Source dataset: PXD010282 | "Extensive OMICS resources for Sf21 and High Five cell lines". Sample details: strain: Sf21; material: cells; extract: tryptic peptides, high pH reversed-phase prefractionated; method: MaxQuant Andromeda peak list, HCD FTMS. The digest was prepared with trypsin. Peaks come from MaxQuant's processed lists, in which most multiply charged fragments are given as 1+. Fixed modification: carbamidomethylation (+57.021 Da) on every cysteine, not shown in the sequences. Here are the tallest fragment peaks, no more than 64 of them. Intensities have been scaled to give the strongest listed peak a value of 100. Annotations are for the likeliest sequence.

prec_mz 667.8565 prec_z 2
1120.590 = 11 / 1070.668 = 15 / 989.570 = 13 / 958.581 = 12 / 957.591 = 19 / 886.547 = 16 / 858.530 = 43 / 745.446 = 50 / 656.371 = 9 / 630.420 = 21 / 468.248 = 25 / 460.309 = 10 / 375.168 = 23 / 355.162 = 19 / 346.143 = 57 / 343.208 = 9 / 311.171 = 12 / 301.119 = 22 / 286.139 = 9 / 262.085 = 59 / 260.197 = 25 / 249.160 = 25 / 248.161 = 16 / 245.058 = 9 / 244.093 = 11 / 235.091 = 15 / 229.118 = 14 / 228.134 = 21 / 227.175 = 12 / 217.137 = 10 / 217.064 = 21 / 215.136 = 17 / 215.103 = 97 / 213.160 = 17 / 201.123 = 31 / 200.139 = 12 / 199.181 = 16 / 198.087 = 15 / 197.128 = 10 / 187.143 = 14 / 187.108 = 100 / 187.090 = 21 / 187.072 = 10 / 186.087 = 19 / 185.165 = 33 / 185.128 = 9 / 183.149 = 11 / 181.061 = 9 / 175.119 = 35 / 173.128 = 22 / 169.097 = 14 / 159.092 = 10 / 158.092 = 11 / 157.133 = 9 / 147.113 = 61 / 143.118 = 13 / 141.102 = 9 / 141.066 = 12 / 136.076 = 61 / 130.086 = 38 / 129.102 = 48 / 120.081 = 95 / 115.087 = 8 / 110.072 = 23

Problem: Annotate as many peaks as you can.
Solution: 147.113 y1 +K; 260.197 y2 +I; 460.309 y4 +SI; 630.420 y6 +GL; 745.446 y7 +N[Deamidated]; 858.530 y8 +I; 989.570 y9 +M; 215.103 b2 +DV; 346.143 b3 +M; 129.102 y1-H2O; 130.086 y1-NH3; 187.108 a2; 286.139 int. IN[Deamidated]G

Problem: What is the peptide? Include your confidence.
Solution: DVMMIN[Deamidated]GLSIIK
How sure: 0.99
Lower-ranked matches: nothing close

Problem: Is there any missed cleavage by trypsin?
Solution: Zero.

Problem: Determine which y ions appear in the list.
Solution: y1, y2, y4, y6, y7, y8 and y9.

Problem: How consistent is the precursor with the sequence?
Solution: Theoretical m/z 667.8565; mass error -0.1 ppm.